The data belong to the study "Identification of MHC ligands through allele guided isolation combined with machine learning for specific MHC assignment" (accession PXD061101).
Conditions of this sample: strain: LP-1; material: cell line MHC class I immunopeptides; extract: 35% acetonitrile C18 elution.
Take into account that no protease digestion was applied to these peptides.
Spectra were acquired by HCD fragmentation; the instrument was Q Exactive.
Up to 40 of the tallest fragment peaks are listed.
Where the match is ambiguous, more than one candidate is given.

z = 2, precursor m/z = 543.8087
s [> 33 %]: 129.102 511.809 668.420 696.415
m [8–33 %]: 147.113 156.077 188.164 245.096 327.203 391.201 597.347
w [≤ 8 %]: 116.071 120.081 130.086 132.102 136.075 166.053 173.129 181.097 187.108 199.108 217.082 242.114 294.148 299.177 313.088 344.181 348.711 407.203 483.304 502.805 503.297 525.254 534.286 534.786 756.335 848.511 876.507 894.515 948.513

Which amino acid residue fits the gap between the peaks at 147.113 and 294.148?
It works out to 147.035, which fits methionine (M) with oxidation (residue mass 147.035).

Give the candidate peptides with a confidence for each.
#1 RVNINVPM[Oxidation]K, almost certain, 99%

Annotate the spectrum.
147.113 is y1 +K; 294.148 is y2 +M[Oxidation]; 391.201 is y3 +P; 483.304 is b4; 597.347 is b5 +N; 299.177 is b5^2+; 696.415 is b6 +V; 348.711 is b6^2+; 129.102 is y1-18; 130.086 is y1-17; 327.203 is y3-64; 876.507 is b8-64; 668.420 is a6; 511.809 is parent-64^2+

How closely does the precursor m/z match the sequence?
The error is +1.2 ppm, given a calculated m/z of 543.8081.